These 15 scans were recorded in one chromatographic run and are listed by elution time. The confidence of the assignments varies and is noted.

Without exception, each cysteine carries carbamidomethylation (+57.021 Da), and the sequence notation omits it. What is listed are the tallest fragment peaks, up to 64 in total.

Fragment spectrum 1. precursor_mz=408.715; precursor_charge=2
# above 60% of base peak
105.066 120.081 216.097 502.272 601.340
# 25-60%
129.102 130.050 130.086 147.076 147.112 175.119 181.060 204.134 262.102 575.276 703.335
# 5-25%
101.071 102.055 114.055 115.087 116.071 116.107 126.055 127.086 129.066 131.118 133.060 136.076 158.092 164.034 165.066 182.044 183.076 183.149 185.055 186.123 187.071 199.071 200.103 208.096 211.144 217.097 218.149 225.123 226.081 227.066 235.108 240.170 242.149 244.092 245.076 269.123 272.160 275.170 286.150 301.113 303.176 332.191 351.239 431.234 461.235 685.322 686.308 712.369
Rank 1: IQNEGAGK
Match confidence: confident
Monoisotopic mass: 815.4137 Da
Matched intensity: 27%
Bonds covered: 7 of 7
Source protein: Forkhead box protein O (Bma-daf-16, A0A4E9FVK9)
Organism: Brugia malayi
Assigned peaks:
- 575.276: y(6)
- 129.102: y(1)-H2O
- 147.112: y(1)
- 204.134: y(2)
- 703.335: y(7)
- 130.086: y(1)-NH3
- 332.191: y(4)
- 101.071: immonium Q
- 686.308: y(7)-NH3
- 242.149: b(2)
- 461.235: y(5)
- 275.170: y(3)
- 186.123: y(2)-H2O
- 102.055: immonium E
- 225.123: b(2)-NH3
- 685.322: y(7)-H2O

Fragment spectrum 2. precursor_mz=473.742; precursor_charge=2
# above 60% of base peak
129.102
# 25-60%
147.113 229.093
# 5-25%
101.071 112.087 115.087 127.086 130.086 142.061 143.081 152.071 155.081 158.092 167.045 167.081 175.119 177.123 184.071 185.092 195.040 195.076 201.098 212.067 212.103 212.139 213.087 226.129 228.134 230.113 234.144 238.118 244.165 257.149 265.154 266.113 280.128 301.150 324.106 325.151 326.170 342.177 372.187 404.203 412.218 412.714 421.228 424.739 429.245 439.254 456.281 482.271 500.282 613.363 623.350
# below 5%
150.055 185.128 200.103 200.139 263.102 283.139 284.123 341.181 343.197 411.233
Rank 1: unknown

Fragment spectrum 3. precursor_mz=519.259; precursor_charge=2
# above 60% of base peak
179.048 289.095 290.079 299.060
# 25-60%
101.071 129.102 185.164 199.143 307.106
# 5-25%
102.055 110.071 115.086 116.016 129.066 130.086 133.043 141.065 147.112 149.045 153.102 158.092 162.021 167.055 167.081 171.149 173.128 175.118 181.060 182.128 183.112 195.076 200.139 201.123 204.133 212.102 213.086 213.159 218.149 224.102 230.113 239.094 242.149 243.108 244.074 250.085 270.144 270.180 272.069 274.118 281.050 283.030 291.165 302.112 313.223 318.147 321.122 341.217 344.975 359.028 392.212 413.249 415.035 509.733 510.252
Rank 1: QETTSVTSGK
Match confidence: possible
Assigned peaks:
- 101.071: a(1)
- 129.102: y(1)-H2O
- 147.112: y(1)
- 130.086: y(1)-NH3
- 510.252: precursor-H2O++
- 204.133: y(2)
- 102.055: immonium E
- 392.212: y(4)
- 230.113: a(2)
- 291.165: y(3)

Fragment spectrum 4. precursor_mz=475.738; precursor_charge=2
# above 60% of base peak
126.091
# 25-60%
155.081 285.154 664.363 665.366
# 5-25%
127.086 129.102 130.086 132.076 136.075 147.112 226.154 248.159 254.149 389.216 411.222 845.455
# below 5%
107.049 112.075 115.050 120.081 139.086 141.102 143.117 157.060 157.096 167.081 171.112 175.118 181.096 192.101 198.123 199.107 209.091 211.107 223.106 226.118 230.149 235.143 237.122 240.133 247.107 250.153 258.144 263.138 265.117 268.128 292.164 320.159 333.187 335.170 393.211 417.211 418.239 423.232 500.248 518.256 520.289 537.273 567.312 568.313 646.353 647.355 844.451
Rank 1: NSQTPTFR
Match confidence: unlikely
Assigned peaks:
- 175.118: y(1)
- 423.232: y(3)
- 520.289: y(4)
- 120.081: immonium F

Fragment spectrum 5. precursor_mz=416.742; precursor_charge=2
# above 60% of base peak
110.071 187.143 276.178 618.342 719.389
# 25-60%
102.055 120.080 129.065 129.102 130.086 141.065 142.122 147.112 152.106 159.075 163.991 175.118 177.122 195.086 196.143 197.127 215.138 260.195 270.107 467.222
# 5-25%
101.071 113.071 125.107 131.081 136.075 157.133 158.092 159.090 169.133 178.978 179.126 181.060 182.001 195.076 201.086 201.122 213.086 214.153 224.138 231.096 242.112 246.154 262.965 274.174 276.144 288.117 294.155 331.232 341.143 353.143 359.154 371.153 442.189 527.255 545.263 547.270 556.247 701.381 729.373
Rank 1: LTGTEALK
Match confidence: likely
Alternative assignments: ITASEALK (unlikely)
Different peptides fit this precursor.
Assigned peaks, taking the likeliest candidate:
- 618.342: y(6)
- 719.389: y(7)
- 187.143: a(2)
- 129.102: y(1)-H2O
- 197.127: b(2)-H2O
- 147.112: y(1)
- 130.086: y(1)-NH3
- 215.138: b(2)
- 102.055: immonium E
- 260.195: y(2)
- 270.107: internal GTE-H2O
- 331.232: y(3)
- 359.154: internal GTEA
- 288.117: internal GTE
- 701.381: y(7)-H2O

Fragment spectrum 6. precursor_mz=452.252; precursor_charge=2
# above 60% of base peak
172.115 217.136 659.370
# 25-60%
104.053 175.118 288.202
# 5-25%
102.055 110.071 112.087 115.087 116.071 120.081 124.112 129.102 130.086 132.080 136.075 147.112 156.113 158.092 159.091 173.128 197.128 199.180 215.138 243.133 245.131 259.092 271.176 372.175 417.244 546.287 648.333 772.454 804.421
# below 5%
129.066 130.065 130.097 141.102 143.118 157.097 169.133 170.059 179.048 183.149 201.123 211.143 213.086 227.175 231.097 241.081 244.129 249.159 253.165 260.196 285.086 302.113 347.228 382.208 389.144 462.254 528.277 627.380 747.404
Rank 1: MILEELR
Match confidence: confident
Monoisotopic mass: 902.4895 Da
Matched intensity: 63%
Bonds covered: 6 of 6
Assigned peaks:
- 217.136: a(2)
- 659.370: y(5)
- 288.202: y(2)
- 175.118: y(1)
- 104.053: immonium M
- 546.287: y(4)
- 158.092: y(1)-NH3
- 215.138: internal LE-CO
- 243.133: internal LE
- 772.454: y(6)
- 245.131: b(2)
- 417.244: y(3)
- 271.176: y(2)-NH3
- 372.175: internal LEE
- 199.180: internal IL-CO
- 259.092: internal EE
- 102.055: immonium E
- 112.087: immonium R-NH3
- 231.097: internal EE-CO
- 241.081: internal EE-H2O
- 227.175: internal IL
- 528.277: y(4)-H2O

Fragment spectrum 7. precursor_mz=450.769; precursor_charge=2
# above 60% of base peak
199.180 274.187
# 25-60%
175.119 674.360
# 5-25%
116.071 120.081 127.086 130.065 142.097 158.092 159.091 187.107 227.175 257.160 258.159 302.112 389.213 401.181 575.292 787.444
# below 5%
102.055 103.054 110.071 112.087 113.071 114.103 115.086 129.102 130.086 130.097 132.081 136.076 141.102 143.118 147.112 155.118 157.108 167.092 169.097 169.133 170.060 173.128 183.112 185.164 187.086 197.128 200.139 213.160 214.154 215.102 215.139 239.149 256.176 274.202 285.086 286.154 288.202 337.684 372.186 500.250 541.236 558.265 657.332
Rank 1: IIVWDVR
Match confidence: probable
Monoisotopic mass: 899.5229 Da
Matched intensity: 79%
Bonds covered: 6 of 6
Source protein: BMA-BUB-3, isoform d (Bma-bub-3, A0A1P6BLI1)
Organism: Brugia malayi
Assigned peaks:
- 274.187: y(2)
- 199.180: a(2)
- 674.360: y(5)
- 175.119: y(1)
- 227.175: b(2)
- 575.292: y(4)
- 159.091: immonium W
- 158.092: y(1)-NH3
- 257.160: y(2)-NH3
- 787.444: y(6)
- 389.213: y(3)
- 302.112: internal WD
- 187.107: internal DV-CO
- 401.181: internal VWD
- 258.159: internal VW-CO
- 286.154: internal VW
- 185.164: internal IV-CO
- 372.186: y(3)-NH3
- 112.087: immonium R-NH3
- 215.102: internal DV
- 558.265: y(4)-NH3
- 157.108: y(1)-H2O
- 337.684: y(5)++
- 256.176: y(2)-H2O
- 657.332: y(5)-NH3
- 500.250: internal VWDV
- 213.160: internal IV

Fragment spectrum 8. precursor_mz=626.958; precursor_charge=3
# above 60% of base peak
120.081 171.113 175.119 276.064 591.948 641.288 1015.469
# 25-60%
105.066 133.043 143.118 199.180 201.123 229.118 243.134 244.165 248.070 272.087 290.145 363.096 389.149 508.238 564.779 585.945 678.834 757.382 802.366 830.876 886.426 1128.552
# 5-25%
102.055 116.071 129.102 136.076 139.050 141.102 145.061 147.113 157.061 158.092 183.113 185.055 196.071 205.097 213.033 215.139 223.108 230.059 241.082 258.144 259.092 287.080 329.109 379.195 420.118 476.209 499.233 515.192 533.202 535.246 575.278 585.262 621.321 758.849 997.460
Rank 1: not identified

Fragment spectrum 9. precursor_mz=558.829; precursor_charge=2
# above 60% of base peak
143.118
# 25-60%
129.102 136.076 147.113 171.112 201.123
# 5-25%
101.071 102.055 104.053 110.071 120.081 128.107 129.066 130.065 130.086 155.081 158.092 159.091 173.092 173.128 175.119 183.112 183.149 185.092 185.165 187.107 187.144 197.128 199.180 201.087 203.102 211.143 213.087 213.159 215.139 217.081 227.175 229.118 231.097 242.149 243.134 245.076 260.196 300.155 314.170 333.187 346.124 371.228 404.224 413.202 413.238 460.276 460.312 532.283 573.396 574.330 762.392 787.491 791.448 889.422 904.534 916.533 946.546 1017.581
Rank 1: VTEDVISLLK
Match confidence: confident
Monoisotopic mass: 1115.6438 Da
Matched intensity: 25%
Bonds covered: 7 of 9
Source protein: BMA-CIDS-1 (Bma-cids-1, A0A0I9N4G1)
Organism: Brugia malayi
Assigned peaks:
- 201.123: b(2)
- 147.113: y(1)
- 129.102: y(1)-H2O
- 102.055: immonium E
- 173.128: a(2)
- 260.196: y(2)
- 130.086: y(1)-NH3
- 916.533: y(8)
- 183.112: b(2)-H2O
- 460.312: y(4)
- 787.491: y(7)
- 1017.581: y(9)
- 573.396: y(5)

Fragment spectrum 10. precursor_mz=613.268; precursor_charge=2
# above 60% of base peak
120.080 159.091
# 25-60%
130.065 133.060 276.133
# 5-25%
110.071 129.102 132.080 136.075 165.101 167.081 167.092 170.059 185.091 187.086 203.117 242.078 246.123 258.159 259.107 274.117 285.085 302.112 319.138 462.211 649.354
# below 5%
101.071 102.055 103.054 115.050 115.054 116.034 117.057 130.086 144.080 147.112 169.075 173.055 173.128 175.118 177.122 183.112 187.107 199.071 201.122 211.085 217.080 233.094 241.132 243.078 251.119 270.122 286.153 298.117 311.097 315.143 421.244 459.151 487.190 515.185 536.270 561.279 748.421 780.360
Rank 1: unassigned

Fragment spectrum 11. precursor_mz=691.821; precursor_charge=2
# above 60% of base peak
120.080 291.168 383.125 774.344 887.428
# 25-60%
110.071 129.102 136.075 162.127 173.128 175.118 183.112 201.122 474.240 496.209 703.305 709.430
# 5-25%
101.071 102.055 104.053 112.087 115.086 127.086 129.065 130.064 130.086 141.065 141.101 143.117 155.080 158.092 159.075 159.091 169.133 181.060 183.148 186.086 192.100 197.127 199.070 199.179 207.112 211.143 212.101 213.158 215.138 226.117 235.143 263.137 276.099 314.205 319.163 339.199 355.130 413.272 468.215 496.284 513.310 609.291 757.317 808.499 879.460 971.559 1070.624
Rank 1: unidentified

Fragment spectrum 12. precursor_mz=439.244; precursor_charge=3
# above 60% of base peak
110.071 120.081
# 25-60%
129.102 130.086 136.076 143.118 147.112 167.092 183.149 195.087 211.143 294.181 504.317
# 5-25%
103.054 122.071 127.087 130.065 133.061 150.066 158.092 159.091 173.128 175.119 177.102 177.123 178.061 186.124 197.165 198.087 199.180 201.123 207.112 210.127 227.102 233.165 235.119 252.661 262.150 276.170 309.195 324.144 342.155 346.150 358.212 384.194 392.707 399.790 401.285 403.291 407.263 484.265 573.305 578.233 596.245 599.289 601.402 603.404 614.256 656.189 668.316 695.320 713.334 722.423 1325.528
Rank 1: no peptide assigned

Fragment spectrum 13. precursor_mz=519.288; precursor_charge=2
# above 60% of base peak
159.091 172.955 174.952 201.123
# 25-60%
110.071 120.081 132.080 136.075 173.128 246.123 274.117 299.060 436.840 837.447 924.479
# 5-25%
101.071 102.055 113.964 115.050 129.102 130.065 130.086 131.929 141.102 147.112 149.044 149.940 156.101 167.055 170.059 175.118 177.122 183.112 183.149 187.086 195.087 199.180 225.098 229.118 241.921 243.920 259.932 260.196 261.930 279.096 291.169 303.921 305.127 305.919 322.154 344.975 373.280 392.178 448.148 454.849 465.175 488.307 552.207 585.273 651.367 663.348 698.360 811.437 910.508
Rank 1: no peptide assigned

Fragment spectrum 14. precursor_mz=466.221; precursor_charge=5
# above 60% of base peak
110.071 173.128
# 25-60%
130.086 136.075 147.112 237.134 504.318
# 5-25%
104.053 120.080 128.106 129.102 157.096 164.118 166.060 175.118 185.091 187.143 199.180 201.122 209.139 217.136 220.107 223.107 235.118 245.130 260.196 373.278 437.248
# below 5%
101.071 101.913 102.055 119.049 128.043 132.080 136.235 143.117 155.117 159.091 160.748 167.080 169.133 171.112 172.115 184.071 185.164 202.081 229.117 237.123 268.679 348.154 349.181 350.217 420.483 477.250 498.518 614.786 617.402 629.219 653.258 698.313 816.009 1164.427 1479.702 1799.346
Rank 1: unknown

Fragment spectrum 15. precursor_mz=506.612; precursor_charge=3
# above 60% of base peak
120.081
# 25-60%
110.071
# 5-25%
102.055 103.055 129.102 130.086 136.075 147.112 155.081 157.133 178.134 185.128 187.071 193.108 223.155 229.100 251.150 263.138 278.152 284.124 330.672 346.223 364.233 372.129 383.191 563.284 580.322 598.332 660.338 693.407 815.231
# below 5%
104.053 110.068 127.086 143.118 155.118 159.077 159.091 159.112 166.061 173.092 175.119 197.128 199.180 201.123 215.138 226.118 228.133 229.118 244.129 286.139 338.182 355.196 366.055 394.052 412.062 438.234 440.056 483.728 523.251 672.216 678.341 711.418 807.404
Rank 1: HLIFSIFPGEVMK
Match confidence: confident
Monoisotopic mass: 1516.8112 Da
Matched intensity: 70%
Bonds covered: 8 of 12
Source protein: BMA-DNJ-12 (bma-dnj-12, A0A0K0JCH0)
Organism: Brugia malayi
Assigned peaks:
- 120.081: immonium F
- 110.071: immonium H
- 251.150: b(2)
- 660.338: y(6)
- 284.124: internal PGE
- 129.102: y(1)-H2O
- 223.155: a(2)
- 155.081: internal PG
- 130.086: y(1)-NH3
- 147.112: y(1)
- 102.055: immonium E
- 693.407: b(6)-H2O
- 346.223: b(3)-H2O
- 580.322: b(5)-H2O
- 383.191: internal PGEV
- 330.672: y(6)++
- 598.332: b(5)
- 364.233: b(3)
- 278.152: y(2)
- 187.071: internal GE
- 563.284: y(5)
- 711.418: b(6)
- 286.139: internal GEV
- 807.404: y(7)
- 104.053: immonium M
- 127.086: internal PG-CO
- 201.123: internal SI
- 229.118: internal EV
- 159.077: internal GE-CO

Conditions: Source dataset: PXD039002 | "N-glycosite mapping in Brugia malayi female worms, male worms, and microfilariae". Sample source (organism): Brugia malayi. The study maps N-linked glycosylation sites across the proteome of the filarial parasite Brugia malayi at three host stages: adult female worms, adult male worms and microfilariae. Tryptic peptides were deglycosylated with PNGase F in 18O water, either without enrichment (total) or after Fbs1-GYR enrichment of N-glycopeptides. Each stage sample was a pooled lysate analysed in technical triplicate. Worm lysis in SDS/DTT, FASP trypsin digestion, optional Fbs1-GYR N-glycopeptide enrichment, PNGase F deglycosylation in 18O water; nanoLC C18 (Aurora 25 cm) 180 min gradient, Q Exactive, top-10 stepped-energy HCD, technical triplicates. Recorded for this sample: material: microfilariae; time: microfilariae; treatment: PNGase F deglycosylation in 18O water; extract: total tryptic peptides (no enrichment). Enzyme: trypsin. Acquisition: HCD on Q Exactive.